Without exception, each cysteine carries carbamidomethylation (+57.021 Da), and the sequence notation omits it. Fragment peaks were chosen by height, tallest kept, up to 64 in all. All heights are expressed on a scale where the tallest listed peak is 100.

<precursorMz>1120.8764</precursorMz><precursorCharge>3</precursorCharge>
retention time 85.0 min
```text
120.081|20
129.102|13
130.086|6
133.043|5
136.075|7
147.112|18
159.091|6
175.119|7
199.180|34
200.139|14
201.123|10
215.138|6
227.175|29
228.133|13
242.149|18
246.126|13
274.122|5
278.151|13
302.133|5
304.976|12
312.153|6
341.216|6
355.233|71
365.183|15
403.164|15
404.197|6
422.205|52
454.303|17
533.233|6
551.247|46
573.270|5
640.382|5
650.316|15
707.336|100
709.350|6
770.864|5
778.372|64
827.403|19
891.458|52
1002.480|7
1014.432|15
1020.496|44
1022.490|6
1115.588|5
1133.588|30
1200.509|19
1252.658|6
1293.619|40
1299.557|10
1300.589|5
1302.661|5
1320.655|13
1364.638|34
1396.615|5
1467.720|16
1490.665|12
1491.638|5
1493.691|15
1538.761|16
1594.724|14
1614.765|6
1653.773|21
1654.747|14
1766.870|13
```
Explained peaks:
m/z 120.081: imm(F)
m/z 129.102: y1-H2O
m/z 130.086: y1-NH3
m/z 133.043: imm(C(cam))
m/z 147.112: y1
m/z 159.091: imm(W)
m/z 199.180: a2
m/z 200.139: int(QV-CO)
m/z 215.138: int(LT)
m/z 227.175: b2
m/z 228.133: int(QV)
m/z 242.149: int(LQ)
m/z 246.126: int(CL-CO)
m/z 274.122: int(CL)
m/z 278.151: y2
m/z 302.133: int(TEA)
m/z 341.216: int(LQV)
m/z 355.233: b3
m/z 365.183: y3
m/z 403.164: int(CLE)
m/z 404.197: y4-H2O
m/z 422.205: y4
m/z 454.303: b4
m/z 533.233: y5-H2O
m/z 551.247: y5
m/z 640.382: b5
m/z 650.316: y6
m/z 707.336: y7
m/z 778.372: y8
m/z 827.403: b14 2+
m/z 891.458: y9
m/z 1002.480: y10-H2O
m/z 1020.496: y10
m/z 1115.588: y11-H2O
m/z 1133.588: y11
m/z 1293.619: y12
m/z 1302.661: b11-H2O
m/z 1320.655: b11
m/z 1364.638: y13
m/z 1467.720: b12
m/z 1493.691: y14
m/z 1538.761: b13
m/z 1594.724: y15
m/z 1653.773: b14
m/z 1766.870: b15
Candidates:
1) LLQVWEQQHSAFADLTEACLELAGVEGSMK [almost certain, 99%]
Modified residues: only the fixed ones | Formula: C147H230N38O48S2 | Monoisotopic mass: 3359.6166 Da | Error: -2.7 ppm | Cleavages seen: 23 of 29 | Protein's organism: Mus musculus

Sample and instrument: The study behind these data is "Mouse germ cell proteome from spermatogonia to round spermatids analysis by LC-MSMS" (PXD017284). Taxonomy: Mus musculus. Digestion: trypsin. Spectra from Q Exactive HF, fragmentation method HCD.